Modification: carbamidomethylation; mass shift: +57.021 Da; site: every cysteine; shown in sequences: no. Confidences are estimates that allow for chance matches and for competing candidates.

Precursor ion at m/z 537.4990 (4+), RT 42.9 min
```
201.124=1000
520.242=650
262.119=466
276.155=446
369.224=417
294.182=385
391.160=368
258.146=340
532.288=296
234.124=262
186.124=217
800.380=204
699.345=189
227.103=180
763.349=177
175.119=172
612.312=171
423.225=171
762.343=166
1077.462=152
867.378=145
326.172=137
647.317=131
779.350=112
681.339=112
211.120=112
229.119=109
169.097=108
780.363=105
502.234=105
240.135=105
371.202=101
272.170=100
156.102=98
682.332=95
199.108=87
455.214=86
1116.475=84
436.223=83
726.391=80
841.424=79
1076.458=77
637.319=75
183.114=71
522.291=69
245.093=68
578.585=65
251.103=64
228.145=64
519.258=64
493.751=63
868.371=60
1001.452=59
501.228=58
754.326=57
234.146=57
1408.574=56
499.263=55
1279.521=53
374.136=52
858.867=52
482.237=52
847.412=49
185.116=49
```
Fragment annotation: {"b4-NH3^2": 199.108, "a2": 201.124, "b2": 229.119, "y2": 234.146, "a3": 258.146, "internal-PEV": 326.172, "y3": 371.202, "internal-PEVE": 455.214, "y4-NH3": 482.237, "y4": 499.263, "y8^2": 501.228, "y14^3": 578.585, "y6": 726.391, "y12^2": 754.326, "y7": 841.424, "y14-NH3^2": 858.867, "y14^2": 867.378, "y8": 1001.452, "y9": 1116.475, "y10": 1279.521, "y11": 1408.574}
Rank 1: DIGKPEVEYDCDNLQHSK, 99%
PTMs: only the fixed ones
Elemental formula: C90H139N25O34S
Calculated monoisotopic mass: 2145.9637 Da
Mass error: +1.5 ppm
Cleavages seen: 12 of 17
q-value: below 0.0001
Protein match: E3 ubiquitin-protein ligase TRIM33 (TRIM33, Q9UPN9)
Residues: 933-950
Organism: Homo sapiens
Observed mass: 2145.967 Da
Likely interfering peptide: ARPATDSFDDYPPR (3+, m/z 536.59): y1 175.119, b2 228.145, y2 272.170, y3 369.224, y4 532.288, b6 612.312, y5 647.317, b7 699.345, y6 762.343

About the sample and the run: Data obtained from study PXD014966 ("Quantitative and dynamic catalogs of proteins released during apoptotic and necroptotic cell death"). The sample derives from Homo sapiens. Experimental condition: time: 7 h; method: label-free. Protease for the digest: trypsin. Fragmentation type: HCD.